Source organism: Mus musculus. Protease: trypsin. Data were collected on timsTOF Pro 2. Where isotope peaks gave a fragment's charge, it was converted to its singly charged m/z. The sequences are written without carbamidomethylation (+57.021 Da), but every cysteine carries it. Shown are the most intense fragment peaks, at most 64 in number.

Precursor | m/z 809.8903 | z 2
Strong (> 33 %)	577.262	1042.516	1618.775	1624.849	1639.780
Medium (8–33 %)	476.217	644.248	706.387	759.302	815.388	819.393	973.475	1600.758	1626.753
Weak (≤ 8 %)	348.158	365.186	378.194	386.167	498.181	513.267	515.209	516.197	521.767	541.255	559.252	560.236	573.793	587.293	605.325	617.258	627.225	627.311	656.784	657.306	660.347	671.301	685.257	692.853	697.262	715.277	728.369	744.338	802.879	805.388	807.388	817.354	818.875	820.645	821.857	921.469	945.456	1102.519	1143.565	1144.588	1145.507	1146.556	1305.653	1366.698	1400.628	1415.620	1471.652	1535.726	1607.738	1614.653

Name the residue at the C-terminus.
Lysine, i.e. K.

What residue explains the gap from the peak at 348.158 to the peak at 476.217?
The match is glutamine (Q): gap 128.059, residue mass 128.059.

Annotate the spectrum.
[(378.194, "y4"), (605.325, "y6 +NL"), (945.456, "y9 +PDQ"), (1042.516, "y10 +P"), (521.767, "y10 2+"), (1143.565, "y11 +T"), (692.853, "y13 2+ +LQ"), (348.158, "b3 +SM(ox)L"), (476.217, "b4 +Q"), (577.262, "b5 +T"), (627.311, "y12-H2O 2+"), (1366.698, "y13-H2O"), (513.267, "b5-CH4SO"), (559.252, "b5-H2O"), (560.236, "b5-NH3"), (1618.775, "prec")]

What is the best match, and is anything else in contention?
SM(ox)LQTPPDQNLSGSK (confidence 0.99)